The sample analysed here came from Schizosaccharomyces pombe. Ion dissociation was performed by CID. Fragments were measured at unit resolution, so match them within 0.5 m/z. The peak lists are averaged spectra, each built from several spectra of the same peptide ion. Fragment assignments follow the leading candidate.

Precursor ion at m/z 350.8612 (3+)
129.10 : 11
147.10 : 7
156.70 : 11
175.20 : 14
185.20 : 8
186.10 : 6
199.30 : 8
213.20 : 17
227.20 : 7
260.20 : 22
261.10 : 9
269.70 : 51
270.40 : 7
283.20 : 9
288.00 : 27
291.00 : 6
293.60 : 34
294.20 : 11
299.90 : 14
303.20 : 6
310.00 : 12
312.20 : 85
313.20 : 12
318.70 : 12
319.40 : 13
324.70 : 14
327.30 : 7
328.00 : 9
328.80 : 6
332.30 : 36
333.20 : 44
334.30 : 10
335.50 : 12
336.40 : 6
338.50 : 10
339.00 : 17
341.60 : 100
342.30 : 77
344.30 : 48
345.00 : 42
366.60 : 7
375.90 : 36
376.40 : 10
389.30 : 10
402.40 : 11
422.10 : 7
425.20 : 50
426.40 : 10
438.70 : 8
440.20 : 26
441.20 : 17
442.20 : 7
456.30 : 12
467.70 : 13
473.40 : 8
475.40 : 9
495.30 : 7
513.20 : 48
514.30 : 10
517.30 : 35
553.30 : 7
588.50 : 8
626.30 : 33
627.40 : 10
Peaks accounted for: {"175.20": "y1+", "312.20": "y2+", "156.70": "y2++", "425.20": "y3+", "269.70": "y4++", "327.30": "y5++", "375.90": "y6++", "293.60": "y7+++", "513.20": "b5+", "626.30": "b6+", "438.70": "b8++", "294.20": "y2-H2O+", "495.30": "b5-H2O+", "345.00": "prec-H2O+++", "426.40": "y3+ isotope", "514.30": "b5+ isotope", "627.40": "b6+ isotope"}
Top candidate: GDKPDLLHR (confidence 99%)
Modified residues: none
Calculated mass: 1049.5618 Da
Explained intensity: 37%
Backbone bonds with an ion: 7 of 8
Species: Schizosaccharomyces pombe